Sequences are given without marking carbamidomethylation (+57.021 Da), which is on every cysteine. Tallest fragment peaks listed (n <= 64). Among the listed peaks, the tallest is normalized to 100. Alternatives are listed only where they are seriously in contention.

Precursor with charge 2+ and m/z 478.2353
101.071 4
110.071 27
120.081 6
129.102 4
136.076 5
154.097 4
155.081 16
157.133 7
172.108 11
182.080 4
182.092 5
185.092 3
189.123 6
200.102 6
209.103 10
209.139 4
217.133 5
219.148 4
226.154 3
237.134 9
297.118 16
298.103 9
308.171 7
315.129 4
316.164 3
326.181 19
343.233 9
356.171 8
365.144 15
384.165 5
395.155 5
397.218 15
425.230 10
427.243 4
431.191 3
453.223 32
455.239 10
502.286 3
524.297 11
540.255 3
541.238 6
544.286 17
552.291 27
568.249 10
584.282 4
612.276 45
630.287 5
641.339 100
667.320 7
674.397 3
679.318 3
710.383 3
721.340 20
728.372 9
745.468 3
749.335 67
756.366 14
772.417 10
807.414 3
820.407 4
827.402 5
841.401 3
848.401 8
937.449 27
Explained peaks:
189.12,y2
326.18,y3
397.22,y4
544.29,y5
641.34,y6
756.37,y7
827.40,y8
200.10,b2
315.13,b3
630.29,b6
308.17,y3-H2O
182.09,b2-H2O
297.12,b3-H2O
298.10,b3-NH3
395.16,b4-NH3
541.24,b5-H2O
612.28,b6-H2O
749.34,b7-H2O
848.40,b8-H2O
101.07,a1
172.11,a2
209.10,internal-AH
209.14,internal-HV-CO
237.13,internal-HV
316.16,internal-PFA
356.17,internal-FAH
431.19,internal-ADPF
453.22,internal-PFAH
455.24,internal-FAHV
552.29,internal-PFAHV
110.07,imm. H
120.08,imm. F
Putative peptide: QADPFAHVA (prob. 99%)
PTMs: none
Monoisotopic mass: 954.4559 Da
Mass error: +0.1 ppm
Backbone bonds with an ion: 7 of 8
Residues whose order the peaks leave open: V8-A9

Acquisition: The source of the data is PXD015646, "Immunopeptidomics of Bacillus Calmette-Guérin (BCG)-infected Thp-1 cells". Experimental condition: organism: Homo sapiens infected with Mycobacterium bovis BCG; strain: THP-1; material: macrophage-like cells (PMA-differentiated); treatment: infection with BCG-GFP; extract: HLA class I-bound peptides (W6/32 immunoprecipitation); fraction: pooled odd HPLC fractions. No protease step here; the peptides were measured undigested. Spectra were acquired on Orbitrap Fusion Lumos.